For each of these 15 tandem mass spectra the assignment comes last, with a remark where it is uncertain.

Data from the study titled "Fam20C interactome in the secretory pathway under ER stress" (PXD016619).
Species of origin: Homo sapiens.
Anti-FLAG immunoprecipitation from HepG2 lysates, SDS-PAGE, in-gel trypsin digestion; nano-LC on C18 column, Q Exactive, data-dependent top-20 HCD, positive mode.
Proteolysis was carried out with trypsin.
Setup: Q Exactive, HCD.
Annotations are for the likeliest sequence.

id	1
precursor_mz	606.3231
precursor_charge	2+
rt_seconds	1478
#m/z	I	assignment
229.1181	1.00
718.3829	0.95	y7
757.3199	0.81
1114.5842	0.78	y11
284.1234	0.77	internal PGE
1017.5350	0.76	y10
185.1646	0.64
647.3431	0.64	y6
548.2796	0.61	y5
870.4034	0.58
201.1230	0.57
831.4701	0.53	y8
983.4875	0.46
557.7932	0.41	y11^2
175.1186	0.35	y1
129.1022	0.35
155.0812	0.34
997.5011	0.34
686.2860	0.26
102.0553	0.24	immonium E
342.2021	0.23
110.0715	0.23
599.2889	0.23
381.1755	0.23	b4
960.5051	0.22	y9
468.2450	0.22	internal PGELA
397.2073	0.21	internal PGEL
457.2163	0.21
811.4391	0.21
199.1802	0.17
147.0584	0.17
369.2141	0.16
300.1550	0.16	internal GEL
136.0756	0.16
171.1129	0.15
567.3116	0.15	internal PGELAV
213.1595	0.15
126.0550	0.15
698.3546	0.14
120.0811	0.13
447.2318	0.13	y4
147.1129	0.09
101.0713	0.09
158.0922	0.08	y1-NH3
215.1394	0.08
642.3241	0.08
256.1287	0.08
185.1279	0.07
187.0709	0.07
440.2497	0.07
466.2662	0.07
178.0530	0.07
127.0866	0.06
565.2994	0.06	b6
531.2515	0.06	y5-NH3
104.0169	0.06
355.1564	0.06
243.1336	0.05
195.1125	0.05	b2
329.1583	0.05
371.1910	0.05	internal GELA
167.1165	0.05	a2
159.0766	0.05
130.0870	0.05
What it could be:
- PPGELAVTANSR (prob. 99%)
Mass error: +0.9 ppm

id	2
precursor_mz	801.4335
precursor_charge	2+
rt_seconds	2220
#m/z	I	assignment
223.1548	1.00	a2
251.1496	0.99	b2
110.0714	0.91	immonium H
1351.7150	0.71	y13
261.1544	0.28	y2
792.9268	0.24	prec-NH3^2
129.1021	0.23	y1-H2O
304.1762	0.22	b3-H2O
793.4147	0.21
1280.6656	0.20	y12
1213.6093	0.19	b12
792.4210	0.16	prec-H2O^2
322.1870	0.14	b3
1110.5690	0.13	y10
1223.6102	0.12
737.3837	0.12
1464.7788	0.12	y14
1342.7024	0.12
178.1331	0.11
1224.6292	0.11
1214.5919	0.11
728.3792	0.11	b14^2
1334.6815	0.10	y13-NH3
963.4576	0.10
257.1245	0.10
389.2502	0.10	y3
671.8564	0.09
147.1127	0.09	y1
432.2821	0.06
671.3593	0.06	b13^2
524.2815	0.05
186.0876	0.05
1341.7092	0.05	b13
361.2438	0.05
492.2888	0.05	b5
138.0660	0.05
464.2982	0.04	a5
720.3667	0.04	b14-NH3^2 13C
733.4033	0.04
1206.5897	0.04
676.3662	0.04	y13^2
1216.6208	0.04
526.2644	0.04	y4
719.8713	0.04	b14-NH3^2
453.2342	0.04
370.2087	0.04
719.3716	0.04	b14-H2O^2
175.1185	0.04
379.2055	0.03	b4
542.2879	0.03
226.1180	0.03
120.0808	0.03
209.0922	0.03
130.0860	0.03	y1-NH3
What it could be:
- HLAGLGLTEAIDKNK and a sodium ion in place of a proton (+21.982 Da), position not fixed by the fragments (prob. 90%)

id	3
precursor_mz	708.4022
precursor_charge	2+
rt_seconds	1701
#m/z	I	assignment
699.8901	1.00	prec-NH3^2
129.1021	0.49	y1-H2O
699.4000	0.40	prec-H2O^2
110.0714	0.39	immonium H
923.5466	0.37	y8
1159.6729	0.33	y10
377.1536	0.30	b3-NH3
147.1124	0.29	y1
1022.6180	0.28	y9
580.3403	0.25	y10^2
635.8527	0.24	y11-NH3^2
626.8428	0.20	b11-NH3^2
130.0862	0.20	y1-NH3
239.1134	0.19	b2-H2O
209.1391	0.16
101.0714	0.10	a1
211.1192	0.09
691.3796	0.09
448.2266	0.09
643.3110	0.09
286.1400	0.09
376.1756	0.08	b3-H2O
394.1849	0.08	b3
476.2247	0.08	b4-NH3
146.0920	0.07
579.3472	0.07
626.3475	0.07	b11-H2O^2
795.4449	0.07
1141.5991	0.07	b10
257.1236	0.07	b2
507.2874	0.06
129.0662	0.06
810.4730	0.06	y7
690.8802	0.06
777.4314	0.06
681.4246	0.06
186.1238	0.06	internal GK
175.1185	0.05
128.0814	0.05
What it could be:
- QQHVIETLIGKK with a sodium ion in place of a proton (+21.982 Da); the site is not settled (prob. 90%)

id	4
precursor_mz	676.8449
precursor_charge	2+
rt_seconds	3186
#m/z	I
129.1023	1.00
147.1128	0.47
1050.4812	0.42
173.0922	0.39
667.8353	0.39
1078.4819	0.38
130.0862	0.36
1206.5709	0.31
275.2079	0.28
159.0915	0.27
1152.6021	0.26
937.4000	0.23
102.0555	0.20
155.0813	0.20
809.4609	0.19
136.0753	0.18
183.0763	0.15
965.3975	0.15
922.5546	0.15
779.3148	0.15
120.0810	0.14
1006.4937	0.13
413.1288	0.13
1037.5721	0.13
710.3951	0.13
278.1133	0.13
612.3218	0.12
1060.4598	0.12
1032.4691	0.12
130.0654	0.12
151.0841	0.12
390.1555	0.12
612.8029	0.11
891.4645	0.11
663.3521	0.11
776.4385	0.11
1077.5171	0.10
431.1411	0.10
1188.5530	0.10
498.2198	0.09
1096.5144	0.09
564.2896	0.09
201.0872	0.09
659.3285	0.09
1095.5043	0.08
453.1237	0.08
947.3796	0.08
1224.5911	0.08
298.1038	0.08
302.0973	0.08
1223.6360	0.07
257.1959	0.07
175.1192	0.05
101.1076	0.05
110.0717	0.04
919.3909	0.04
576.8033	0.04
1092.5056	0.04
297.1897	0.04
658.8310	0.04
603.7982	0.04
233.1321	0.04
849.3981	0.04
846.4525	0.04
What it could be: not identified

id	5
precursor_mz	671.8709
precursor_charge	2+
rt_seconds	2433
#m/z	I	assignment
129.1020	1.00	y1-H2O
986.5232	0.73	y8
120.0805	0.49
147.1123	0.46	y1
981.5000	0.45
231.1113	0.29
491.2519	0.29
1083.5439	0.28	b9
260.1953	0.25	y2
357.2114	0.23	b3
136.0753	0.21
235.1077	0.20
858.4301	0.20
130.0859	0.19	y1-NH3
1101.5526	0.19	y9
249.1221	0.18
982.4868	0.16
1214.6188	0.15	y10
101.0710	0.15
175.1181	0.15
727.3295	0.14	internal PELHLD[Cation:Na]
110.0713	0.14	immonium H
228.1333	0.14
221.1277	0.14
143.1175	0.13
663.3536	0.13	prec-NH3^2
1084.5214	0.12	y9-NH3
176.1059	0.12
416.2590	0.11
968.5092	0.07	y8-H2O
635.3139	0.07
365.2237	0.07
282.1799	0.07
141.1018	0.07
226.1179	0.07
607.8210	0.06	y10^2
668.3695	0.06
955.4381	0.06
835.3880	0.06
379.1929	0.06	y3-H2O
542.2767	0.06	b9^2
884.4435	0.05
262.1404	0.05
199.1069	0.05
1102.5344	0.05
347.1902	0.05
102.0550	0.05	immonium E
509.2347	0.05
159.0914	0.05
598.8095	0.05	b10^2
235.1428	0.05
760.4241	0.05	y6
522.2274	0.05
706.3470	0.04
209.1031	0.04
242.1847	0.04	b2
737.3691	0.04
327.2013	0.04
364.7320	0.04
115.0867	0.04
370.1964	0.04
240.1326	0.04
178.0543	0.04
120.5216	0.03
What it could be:
- KLDPELHLDIK and a sodium ion in place of a proton (+21.982 Da), position not fixed by the fragments (prob. 90%)

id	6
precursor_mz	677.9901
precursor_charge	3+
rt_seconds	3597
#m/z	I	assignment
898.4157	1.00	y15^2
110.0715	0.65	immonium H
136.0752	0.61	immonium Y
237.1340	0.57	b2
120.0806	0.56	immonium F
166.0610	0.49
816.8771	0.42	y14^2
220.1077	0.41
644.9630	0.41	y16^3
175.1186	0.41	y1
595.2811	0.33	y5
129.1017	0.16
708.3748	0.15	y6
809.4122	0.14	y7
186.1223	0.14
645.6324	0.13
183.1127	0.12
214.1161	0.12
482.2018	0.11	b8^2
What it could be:
- VHYENNSPFLTITSMTR with a sodium ion in place of a proton (+21.982 Da) (unlocalised) (prob. 40%)

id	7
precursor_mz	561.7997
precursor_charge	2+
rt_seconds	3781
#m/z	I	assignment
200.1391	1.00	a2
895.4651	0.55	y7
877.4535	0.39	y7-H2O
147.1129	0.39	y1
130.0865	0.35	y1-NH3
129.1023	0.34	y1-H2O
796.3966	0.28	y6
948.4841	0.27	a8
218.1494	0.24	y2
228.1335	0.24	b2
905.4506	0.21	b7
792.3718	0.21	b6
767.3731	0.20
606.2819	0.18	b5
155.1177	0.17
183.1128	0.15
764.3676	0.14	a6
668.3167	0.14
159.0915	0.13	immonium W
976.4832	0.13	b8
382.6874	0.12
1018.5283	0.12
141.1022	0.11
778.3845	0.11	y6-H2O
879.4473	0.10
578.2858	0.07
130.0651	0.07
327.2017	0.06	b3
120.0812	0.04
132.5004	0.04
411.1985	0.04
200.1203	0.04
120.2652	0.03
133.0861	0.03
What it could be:
- NLVQEWLAK with a sodium ion in place of a proton (+21.982 Da) (unlocalised) (prob. 90%)

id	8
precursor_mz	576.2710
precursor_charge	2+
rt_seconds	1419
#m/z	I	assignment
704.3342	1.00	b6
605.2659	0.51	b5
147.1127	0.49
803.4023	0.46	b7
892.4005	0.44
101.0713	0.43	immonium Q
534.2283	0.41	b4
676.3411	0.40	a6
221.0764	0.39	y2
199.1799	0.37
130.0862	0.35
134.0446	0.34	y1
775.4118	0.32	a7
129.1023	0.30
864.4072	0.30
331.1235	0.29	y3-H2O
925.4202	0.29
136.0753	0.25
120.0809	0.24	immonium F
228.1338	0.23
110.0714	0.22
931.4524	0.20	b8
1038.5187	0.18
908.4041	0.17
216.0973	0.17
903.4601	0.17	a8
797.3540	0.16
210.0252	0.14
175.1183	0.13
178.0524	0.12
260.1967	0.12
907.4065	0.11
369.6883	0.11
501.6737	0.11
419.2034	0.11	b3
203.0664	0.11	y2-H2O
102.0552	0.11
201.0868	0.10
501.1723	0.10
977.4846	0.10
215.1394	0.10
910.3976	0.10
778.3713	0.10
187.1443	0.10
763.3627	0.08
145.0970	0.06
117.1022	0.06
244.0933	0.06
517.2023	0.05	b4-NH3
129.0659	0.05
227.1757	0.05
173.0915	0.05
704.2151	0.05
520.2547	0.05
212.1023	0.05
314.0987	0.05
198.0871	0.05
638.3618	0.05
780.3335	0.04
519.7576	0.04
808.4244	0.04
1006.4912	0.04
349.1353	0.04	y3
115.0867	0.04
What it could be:
- RFDDAVVQSD (prob. 99%)
Mass error: +1.7 ppm

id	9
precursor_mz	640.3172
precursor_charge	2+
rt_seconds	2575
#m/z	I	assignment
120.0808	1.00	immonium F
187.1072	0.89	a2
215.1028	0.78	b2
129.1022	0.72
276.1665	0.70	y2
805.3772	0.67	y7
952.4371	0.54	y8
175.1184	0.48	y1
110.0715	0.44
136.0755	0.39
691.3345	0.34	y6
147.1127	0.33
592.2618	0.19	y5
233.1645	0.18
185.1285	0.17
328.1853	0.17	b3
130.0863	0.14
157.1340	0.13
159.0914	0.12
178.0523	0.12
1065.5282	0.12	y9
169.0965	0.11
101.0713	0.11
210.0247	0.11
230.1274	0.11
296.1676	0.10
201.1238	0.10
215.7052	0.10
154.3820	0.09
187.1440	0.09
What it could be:
- DVLFNVNSDTR (prob. 99%)
Mass error: -0.5 ppm

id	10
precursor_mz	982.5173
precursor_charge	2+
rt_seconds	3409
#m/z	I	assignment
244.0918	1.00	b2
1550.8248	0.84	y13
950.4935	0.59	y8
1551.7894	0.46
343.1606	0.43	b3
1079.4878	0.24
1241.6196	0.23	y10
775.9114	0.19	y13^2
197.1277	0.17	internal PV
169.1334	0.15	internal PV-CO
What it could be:
- DQVAPVLYQPHLEALDR (prob. 90%)
Mass error: +1.9 ppm

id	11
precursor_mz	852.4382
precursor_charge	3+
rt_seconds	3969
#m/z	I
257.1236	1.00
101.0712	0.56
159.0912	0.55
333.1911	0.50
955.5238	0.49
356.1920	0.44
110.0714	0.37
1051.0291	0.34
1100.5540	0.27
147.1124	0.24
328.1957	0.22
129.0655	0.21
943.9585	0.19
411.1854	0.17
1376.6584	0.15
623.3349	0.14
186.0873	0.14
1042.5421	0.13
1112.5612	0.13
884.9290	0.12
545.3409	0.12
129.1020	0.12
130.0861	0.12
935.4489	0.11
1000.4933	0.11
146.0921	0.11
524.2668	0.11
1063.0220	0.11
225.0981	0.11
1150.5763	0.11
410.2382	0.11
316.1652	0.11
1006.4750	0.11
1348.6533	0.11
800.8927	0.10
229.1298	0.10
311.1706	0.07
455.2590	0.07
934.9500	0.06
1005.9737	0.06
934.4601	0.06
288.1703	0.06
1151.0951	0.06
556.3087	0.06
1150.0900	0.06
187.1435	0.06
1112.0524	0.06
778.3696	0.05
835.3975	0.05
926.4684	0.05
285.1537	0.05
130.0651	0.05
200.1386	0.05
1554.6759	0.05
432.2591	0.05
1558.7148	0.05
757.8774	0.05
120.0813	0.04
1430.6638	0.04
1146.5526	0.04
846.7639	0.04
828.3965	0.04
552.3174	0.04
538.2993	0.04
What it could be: unidentified

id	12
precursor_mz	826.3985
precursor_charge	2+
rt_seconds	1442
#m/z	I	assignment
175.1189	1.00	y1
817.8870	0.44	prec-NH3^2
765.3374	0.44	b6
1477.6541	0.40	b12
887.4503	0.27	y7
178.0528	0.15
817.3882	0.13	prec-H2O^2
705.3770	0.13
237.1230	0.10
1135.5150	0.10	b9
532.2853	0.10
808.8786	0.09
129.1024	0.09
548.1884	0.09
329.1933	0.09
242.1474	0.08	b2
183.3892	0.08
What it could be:
- LQEKEDLQELNDR, carrying a sodium ion in place of a proton (+21.982 Da) at an undetermined site (prob. 40%)

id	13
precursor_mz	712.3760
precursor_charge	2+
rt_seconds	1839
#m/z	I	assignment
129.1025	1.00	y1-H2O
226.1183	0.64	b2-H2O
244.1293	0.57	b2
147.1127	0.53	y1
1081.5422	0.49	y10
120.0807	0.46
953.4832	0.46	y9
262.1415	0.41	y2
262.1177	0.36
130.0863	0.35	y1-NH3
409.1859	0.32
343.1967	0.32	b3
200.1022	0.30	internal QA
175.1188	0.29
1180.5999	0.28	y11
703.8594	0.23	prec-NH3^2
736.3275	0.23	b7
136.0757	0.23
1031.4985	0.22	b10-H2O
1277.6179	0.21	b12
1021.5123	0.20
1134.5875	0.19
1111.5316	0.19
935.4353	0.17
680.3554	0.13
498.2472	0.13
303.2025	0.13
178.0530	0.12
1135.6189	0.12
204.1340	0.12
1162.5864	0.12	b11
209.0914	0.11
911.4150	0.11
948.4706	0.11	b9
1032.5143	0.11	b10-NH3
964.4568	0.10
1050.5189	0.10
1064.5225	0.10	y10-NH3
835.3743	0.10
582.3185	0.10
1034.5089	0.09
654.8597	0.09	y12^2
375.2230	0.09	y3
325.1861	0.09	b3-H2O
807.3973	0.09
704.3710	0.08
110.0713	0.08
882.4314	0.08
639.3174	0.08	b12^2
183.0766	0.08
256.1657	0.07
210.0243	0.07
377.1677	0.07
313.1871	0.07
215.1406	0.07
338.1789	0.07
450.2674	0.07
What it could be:
- DKVQAGDVITIDK, carrying a sodium ion in place of a proton (+21.982 Da) at an undetermined site (prob. 90%)

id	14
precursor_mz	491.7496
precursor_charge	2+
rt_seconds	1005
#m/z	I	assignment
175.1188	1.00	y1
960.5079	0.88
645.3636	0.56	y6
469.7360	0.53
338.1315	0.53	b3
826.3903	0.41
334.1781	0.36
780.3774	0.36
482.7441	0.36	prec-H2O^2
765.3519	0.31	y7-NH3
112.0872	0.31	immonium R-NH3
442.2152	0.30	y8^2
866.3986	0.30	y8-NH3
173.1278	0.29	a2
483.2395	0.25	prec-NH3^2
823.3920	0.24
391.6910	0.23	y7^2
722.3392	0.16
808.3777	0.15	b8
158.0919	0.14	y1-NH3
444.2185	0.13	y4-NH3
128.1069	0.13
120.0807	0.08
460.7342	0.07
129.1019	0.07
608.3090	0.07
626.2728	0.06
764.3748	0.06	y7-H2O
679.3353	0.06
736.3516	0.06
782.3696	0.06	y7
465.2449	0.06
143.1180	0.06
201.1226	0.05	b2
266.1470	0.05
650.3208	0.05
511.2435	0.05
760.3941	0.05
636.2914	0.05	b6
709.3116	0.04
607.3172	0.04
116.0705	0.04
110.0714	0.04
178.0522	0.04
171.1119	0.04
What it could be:
- VTDALNATR plus a sodium ion in place of a proton (+21.982 Da), site not determined (prob. 90%)

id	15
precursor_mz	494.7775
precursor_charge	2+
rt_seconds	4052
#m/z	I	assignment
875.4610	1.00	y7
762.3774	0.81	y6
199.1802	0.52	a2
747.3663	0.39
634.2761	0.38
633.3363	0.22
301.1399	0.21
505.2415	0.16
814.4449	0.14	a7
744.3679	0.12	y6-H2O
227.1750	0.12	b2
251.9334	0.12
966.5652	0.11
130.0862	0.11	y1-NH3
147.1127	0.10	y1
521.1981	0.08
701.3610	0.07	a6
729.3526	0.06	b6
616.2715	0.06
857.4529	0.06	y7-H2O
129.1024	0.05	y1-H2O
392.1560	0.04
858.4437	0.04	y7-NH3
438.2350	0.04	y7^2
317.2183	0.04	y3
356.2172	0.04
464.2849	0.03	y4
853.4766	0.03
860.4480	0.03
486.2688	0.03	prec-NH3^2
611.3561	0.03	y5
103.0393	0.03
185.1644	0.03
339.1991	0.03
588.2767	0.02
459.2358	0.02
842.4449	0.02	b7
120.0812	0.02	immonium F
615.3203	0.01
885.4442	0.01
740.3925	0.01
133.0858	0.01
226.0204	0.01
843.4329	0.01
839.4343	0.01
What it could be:
- ILEFFGLK plus a sodium ion in place of a proton (+21.982 Da), site not determined (prob. 90%)